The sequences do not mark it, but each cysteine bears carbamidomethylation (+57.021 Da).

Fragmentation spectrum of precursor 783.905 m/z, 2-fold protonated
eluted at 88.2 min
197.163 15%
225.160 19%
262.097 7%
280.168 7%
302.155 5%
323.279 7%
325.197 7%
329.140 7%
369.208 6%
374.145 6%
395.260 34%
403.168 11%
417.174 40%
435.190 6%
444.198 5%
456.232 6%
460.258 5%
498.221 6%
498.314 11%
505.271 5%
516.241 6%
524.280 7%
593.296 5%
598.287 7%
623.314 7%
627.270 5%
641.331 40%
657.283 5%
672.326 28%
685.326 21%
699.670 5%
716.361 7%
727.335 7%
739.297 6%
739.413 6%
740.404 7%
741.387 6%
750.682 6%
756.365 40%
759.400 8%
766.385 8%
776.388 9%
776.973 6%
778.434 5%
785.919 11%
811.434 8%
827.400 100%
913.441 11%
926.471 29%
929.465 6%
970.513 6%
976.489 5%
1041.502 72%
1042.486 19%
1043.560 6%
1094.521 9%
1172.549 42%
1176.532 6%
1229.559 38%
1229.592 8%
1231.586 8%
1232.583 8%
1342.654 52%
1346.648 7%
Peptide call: (+26)-VVIGMDVAASEFFR (85%)
Mods: an acetaldehyde adduct on the N-terminus; Matched intensity: 58%; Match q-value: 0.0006; Protein: Alpha-enolase (ENO1, P06733); Species: Homo sapiens; Stretches of unproven order: V1-V2, E11-R14
Marked peaks:
598.29 → y4
685.33 → y5
756.37 → y6
827.40 → y7
926.47 → y8
1041.50 → y9
1172.55 → y10
1229.56 → y11
1342.65 → y12
225.16 → b2
395.26 → b4
641.33 → b6
740.40 → b7
811.43 → b8
623.31 → b6-H2O
197.16 → a2
302.16 → internal IGM

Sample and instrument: The sample material stems from Homo sapiens. Experimental condition: material: esophagogastric junction tissue. Proteins were cut into peptides with trypsin. The spectra were recorded on autoflex.